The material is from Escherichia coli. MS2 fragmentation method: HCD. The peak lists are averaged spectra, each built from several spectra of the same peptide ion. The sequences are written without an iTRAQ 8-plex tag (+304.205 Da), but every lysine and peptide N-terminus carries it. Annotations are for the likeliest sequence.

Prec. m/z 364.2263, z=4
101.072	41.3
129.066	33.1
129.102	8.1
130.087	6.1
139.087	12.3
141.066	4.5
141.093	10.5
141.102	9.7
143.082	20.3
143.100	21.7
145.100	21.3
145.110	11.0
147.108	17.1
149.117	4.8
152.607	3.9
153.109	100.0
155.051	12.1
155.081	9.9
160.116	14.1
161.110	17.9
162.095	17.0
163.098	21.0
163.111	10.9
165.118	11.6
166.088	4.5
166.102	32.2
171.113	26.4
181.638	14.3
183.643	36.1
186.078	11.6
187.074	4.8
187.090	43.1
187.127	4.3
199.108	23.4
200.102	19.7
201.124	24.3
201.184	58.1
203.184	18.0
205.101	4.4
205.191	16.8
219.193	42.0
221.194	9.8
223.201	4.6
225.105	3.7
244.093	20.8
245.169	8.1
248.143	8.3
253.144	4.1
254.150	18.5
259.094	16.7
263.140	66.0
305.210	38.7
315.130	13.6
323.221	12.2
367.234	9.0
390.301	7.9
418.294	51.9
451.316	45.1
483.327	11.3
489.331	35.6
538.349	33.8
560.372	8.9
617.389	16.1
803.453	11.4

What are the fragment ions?
418.294 (b1) | 451.316 (y1) | 305.210 (intact tag) | 489.331 (b2) | 538.349 (y2) | 617.389 (b4) | 803.453 (b6) | 560.372 (b3) | 390.301 (a1)

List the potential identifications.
{"IAAGADISK": "very strong"}

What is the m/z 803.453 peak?
The peak at m/z 803.453 comes from b6, that is, the first 6 residues (IAAGAD), charge 1+.

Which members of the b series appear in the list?
b1, b2, b3, b4 and b6.

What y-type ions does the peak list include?
y1 and y2.

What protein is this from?
DNA-binding protein HU-beta (hupB, P0ACF4), residues 10 to 18.